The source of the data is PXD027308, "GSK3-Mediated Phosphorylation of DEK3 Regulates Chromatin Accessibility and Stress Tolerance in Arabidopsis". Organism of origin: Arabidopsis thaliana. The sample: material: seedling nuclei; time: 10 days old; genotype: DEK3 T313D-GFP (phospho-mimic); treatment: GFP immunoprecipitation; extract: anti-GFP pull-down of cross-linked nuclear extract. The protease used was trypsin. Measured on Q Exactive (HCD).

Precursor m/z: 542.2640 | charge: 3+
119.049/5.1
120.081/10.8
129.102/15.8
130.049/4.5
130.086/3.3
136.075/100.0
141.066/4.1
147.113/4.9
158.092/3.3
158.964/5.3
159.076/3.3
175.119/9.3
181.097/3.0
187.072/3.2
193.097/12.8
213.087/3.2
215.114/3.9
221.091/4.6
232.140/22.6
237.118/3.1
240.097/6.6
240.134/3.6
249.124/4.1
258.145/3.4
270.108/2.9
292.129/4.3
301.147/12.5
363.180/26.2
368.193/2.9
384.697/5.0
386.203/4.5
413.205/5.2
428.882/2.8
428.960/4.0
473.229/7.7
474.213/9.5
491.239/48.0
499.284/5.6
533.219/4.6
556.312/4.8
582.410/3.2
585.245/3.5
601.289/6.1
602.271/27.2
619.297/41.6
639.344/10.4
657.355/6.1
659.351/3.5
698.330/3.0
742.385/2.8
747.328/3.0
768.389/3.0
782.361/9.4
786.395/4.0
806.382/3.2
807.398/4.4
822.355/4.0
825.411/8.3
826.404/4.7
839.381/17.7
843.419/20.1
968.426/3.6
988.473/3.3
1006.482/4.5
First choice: KEQLGTEGYQQMGR
Confidence: 99%
Molecular formula: C67H109N21O24S
Calculated mass: 1623.7675 Da
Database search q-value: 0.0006
Measured neutral mass: 1623.770 Da
Peaks accounted for:
175.119: y1 +R
232.140: y2 +G
363.180: y3 +M
491.239: y4 +Q
619.297: y5 +Q
782.361: y6 +Y
839.381: y7 +G
968.426: y8 +E
258.145: b2 +KE
386.203: b3 +Q
499.284: b4 +L
556.312: b5 +G
657.355: b6 +T
786.395: b7 +E
843.419: b8 +G
1006.482: b9 +Y
158.092: y1-NH3
215.114: y2-NH3
473.229: y4-H2O
474.213: y4-NH3
602.271: y5-NH3
822.355: y7-NH3
240.134: b2-H2O
368.193: b3-H2O
639.344: b6-H2O
768.389: b7-H2O
384.697: b7-H2O++
825.411: b8-H2O
413.205: b8-H2O++
988.473: b9-H2O
141.066: GT-H2O internal
159.076: GT internal
187.072: EG internal
193.097: GY-CO internal
221.091: GY internal
292.129: YQ internal
136.075: immonium Y